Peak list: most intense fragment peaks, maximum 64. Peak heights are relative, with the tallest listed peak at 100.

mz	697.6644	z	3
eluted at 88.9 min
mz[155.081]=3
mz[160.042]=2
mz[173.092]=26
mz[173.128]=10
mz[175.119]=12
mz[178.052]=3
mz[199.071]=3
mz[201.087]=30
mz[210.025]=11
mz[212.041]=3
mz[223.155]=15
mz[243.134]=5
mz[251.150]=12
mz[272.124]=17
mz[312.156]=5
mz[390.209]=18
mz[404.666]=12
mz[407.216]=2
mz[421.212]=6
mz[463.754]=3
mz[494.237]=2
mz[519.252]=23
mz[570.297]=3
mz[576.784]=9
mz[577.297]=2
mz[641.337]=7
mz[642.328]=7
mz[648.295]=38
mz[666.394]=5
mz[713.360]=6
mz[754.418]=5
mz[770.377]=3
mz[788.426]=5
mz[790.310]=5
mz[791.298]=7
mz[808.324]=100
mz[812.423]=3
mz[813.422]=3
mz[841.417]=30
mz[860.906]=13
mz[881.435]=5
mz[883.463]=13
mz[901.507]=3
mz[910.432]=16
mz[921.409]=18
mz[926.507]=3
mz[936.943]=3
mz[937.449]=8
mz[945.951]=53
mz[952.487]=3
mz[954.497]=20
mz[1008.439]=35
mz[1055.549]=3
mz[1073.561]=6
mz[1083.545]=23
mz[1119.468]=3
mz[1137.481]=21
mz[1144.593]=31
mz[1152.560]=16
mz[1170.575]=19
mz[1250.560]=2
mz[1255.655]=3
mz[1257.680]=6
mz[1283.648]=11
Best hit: AEAVDRQALESLC[+57.0215]EESQR (99%)
Mods: carbamidomethylation on C13
Elemental formula: C83H139N27O34S
Intensity explained: 76%
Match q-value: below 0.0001
Protein match: Probable non-ribosomal peptide synthetase (PA2402, Q9I179)
Position in protein: 3704-3721
Interpreted peaks:
175.119,y(1)
390.209,y(3)
519.252,y(4)
648.295,y(5)
808.324,y(6)
404.666,y(6)++
921.409,y(7)
1008.439,y(8)
1137.481,y(9)
1250.560,y(10)
860.906,y(14)++
910.432,y(15)++
945.951,y(16)++
201.087,b(2)
272.124,b(3)
770.377,b(7)
841.417,b(8)
421.212,b(8)++
954.497,b(9)
1083.545,b(10)
1170.575,b(11)
1283.648,b(12)
790.310,y(6)-H2O
791.298,y(6)-NH3
1119.468,y(9)-H2O
936.943,y(16)-H2O++
1152.560,b(11)-H2O
576.784,b(11)-H2O++
173.092,a(2)
813.422,a(8)
926.507,a(9)
1055.549,a(10)
1255.655,a(12)
243.134,internal LE

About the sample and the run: The specimen is from Pseudomonas aeruginosa PAO1. Sample details: strain: PAO1; material: cell lysate; medium: iron-starvation medium. Digestion protease: trypsin. Mass spectrometer: Q Exactive.